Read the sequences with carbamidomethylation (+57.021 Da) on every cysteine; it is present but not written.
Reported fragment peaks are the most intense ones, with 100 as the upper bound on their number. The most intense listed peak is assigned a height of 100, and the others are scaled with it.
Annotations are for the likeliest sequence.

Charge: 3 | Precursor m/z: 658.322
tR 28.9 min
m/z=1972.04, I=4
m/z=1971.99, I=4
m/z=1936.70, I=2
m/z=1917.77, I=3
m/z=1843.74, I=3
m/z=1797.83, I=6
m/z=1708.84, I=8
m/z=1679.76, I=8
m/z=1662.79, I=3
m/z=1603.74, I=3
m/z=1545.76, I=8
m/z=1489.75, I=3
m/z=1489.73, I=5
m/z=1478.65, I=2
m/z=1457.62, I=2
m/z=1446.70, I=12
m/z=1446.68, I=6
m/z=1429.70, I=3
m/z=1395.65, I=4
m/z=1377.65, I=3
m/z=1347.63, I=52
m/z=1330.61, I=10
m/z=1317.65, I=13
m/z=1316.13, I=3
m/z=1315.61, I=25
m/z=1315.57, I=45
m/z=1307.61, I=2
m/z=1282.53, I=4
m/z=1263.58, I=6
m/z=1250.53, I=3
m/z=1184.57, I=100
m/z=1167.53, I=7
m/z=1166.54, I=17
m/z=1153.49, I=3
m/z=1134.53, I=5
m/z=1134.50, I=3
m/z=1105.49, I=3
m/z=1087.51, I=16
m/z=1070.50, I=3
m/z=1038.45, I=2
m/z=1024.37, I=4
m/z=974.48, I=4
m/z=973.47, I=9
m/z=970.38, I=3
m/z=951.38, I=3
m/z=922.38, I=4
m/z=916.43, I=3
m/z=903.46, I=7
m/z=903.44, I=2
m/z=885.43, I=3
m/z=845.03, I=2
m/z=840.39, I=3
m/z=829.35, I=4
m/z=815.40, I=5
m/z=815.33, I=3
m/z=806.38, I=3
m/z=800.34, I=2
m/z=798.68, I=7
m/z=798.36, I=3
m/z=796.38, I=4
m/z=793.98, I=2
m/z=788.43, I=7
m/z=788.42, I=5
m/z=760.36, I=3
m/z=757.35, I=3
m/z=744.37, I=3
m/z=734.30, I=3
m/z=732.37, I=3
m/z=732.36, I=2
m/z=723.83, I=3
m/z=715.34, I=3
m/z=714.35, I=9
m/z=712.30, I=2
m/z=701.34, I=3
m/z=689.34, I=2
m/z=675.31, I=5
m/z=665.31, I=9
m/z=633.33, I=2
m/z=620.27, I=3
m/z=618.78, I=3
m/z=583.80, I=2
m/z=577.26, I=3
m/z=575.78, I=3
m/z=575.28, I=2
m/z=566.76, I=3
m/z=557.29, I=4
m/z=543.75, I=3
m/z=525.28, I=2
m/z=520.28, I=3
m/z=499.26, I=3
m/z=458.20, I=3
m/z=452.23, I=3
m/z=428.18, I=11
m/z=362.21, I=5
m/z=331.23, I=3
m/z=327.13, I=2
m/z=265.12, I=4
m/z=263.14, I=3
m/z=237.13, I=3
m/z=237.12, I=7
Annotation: 520.28 y5, 714.35 y7, 815.40 y8, 973.47 y10, 1087.51 y11, 1184.57 y12, 1347.63 y13, 1446.70 y14, 1545.76 y15, 1708.84 y16, 265.12 b2, 428.18 b3, 1330.61 y13-NH3, 665.31 y13-H2O^2, 715.34 y14-NH3^2, 237.12 a2, 327.13 int YY, 362.21 int YVV
Match: TYYVVYPNGTTGHSTNAK
ID confidence: almost certain
Modifications: none
Chemical formula: C88H129N23O29
Matched intensity: 43%
Backbone bonds with an ion: 10 of 17
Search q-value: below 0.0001
Observed mass: 1971.944 Da
Order not shown by the fragments: T1-Y2, G9-T10, G12-H13, S14-K18

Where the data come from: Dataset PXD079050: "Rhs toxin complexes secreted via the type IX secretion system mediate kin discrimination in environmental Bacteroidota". Species of origin: Chryseobacterium nematophagum. Sample details: material: culture supernatant (secreted proteins); time: overnight culture; extract: TCA precipitation. Enzyme: trypsin. Measurements were performed with timsTOF HT as the instrument.